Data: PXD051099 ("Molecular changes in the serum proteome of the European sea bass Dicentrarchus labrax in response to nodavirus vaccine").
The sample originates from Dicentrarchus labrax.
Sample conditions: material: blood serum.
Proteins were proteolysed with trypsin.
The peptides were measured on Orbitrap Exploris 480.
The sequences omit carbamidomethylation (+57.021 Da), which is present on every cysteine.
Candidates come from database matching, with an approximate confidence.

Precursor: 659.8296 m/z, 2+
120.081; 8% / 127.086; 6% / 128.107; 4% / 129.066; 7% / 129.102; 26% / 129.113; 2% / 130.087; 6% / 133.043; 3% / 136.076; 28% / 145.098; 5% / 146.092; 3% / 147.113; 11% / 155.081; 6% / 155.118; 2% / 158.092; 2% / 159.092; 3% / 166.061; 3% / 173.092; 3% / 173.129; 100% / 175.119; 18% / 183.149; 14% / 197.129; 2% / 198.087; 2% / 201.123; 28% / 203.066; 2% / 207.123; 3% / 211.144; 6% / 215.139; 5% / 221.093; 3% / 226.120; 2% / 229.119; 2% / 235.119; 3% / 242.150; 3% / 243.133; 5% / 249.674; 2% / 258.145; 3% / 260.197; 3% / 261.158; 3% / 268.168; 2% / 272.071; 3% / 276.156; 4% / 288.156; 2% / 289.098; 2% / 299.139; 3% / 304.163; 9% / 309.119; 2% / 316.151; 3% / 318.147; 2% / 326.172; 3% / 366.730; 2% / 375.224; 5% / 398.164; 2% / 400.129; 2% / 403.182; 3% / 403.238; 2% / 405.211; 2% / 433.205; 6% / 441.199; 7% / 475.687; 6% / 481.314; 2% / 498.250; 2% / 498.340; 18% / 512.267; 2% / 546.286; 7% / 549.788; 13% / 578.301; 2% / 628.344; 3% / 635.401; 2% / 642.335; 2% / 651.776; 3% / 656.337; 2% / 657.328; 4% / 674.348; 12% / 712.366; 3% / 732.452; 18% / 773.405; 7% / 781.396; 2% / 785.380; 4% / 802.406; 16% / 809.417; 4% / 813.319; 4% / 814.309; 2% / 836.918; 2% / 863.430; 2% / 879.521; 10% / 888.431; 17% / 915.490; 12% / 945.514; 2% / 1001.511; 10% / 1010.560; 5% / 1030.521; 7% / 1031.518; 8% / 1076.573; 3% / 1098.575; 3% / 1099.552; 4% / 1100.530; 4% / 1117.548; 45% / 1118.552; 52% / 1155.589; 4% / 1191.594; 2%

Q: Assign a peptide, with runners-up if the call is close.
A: {"YGPLDDPSVVEK": "99%"}

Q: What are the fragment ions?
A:
m/z 147.113: y1
m/z 276.156: y2
m/z 375.224: y3
m/z 773.405: y7
m/z 888.431: y8
m/z 1001.511: y9
m/z 1098.575: y10
m/z 549.788: y10++
m/z 1155.589: y11
m/z 578.301: y11++
m/z 221.093: b2
m/z 318.147: b3
m/z 129.102: y1-H2O
m/z 130.087: y1-NH3
m/z 258.145: y2-H2O
m/z 136.076: Y immonium
Probably co-isolated: QCQNWNHMFPHPIIR [z=3] - y1 175.119, b2 289.098, y4 498.340, y5 635.401, y6 732.452, y7 879.521, y8 1010.560